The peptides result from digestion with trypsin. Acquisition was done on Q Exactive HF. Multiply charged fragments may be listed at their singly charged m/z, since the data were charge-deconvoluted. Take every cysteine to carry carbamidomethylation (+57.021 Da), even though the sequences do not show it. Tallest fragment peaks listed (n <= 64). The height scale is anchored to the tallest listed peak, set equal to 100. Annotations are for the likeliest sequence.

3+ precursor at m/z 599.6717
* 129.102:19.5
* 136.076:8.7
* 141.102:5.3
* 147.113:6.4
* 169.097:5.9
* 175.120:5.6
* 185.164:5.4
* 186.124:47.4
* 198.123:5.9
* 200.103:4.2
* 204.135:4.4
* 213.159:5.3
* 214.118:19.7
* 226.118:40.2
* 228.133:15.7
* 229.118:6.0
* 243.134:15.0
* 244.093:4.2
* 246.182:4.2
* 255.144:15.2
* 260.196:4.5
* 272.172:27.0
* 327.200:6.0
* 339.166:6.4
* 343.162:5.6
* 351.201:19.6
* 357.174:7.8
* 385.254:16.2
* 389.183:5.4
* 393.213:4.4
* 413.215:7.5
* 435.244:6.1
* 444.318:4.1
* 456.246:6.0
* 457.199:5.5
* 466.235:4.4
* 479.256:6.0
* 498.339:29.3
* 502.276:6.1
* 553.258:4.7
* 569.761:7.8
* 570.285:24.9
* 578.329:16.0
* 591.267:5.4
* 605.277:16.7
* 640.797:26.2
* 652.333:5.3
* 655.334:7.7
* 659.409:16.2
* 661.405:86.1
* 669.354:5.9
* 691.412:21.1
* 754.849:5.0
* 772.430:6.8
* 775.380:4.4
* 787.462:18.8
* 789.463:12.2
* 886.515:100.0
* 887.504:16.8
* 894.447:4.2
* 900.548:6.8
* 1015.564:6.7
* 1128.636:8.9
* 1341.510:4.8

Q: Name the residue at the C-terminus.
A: R, arginine.

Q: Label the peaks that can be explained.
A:
y1	175.120
y2	272.172
y3	385.254
y4	498.339
y5	661.405
y6	789.463
y7	886.515
y8	1015.564
y9	1128.636
b2	214.118
b3	343.162
b4	457.199
b5	570.285
b6	669.354
y2-NH3	255.144
y6-NH3	772.430
y7-NH3++	435.244
b5-NH3	553.258
b6-NH3	652.333
b8-NH3	894.447
a2	186.124
internal LV-CO	185.164
internal PQ-CO	198.123
internal LV	213.159
internal PQ	226.118
internal NL	228.133
internal VE	229.118
internal LE	243.134
internal EN	244.093
internal NLV	327.200
internal ENL-H2O	339.166
internal ENL	357.174
internal PQY	389.183
internal VENL	456.246
immonium Y	136.076

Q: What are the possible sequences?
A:
- NVENLVLEPQYILPR [0.90]

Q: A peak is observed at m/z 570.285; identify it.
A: m/z 570.285: b5, the first 5 residues (NVENL), charge 1+.

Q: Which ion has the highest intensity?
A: That's y7 at m/z 886.515, in other words the last 7 residues (PQYILPR), charge 1+.

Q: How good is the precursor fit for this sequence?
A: Taking 599.6684 as the calculated m/z, the error equals +5.6 ppm.